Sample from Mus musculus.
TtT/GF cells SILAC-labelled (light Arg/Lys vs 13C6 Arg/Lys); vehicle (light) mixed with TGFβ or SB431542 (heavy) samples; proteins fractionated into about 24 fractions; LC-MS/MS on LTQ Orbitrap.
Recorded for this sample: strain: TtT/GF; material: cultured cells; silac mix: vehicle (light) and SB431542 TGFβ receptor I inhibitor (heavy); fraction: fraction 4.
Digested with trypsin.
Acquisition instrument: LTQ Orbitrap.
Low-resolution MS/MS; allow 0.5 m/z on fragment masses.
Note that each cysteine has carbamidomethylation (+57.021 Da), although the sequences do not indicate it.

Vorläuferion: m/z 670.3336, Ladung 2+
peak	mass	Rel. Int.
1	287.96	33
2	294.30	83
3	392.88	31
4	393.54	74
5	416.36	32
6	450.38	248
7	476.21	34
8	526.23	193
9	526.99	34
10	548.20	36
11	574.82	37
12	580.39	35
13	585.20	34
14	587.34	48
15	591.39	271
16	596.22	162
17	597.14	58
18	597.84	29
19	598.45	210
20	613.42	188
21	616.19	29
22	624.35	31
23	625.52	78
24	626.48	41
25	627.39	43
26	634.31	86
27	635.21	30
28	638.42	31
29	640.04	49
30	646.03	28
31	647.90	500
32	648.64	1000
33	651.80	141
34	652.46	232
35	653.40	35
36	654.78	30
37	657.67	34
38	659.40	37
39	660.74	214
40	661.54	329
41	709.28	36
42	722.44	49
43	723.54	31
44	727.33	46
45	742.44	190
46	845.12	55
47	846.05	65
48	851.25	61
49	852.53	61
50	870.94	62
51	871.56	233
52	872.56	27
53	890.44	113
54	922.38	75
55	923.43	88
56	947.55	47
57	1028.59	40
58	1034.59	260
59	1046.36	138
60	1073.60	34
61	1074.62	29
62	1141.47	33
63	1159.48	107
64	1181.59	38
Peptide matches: {"ASFYEEYGVIR[Label:13C(6)]": "99%"}
Modified residues: a heavy SILAC label on R11
Monoisotopic mass: 1338.6551 Da
Share of listed intensity explained: 39%
Backbone bonds with an ion: 9 of 10
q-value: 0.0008
Protein's organism: Mus musculus
Fragment annotation:
- y2, 294.30
- y4, 450.38
- y5, 613.42
- y6, 742.44
- y7, 871.56
- y8, 1034.59
- y9, 1181.59
- y9++, 591.39
- b5, 598.45
- b6, 727.33
- b7, 890.44
- b8, 947.55
- b9, 1046.36
- b10, 1159.48
- b5-H2O, 580.39
- b6-H2O, 709.28
- b9-H2O, 1028.59
- parent-H2O++, 661.54
- y7 isotope, 872.56